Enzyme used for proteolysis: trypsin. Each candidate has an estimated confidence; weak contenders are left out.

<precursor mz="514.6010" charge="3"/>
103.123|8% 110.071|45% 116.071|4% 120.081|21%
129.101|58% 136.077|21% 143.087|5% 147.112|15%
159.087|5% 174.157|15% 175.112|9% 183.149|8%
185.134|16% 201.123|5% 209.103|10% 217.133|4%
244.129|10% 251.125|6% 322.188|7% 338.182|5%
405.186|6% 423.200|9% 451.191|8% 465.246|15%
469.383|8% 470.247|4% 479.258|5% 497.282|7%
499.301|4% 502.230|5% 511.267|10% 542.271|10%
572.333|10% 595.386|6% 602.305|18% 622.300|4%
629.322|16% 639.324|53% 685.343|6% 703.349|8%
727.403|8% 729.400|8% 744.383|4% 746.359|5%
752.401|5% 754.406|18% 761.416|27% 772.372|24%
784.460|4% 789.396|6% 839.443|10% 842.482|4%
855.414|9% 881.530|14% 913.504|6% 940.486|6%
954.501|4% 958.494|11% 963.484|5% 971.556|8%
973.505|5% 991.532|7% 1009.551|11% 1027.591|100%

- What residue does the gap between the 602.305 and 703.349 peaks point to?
  The spacing of 101.044 matches threonine (T), whose residue mass is 101.048.

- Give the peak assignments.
  y2 at 338.182, y4 at 542.271, y5 at 639.324, y6 at 752.401, y7 at 839.443, y8 at 940.486, b4 at 465.246, b5 at 602.305, b6 at 703.349, y5-NH3 at 622.300, b6-H2O at 685.343, b7-H2O at 772.372, H immonium at 110.071, F immonium at 120.081, Y immonium at 136.077

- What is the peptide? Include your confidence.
  1. HDIVHTSIPFGYR, probability 99%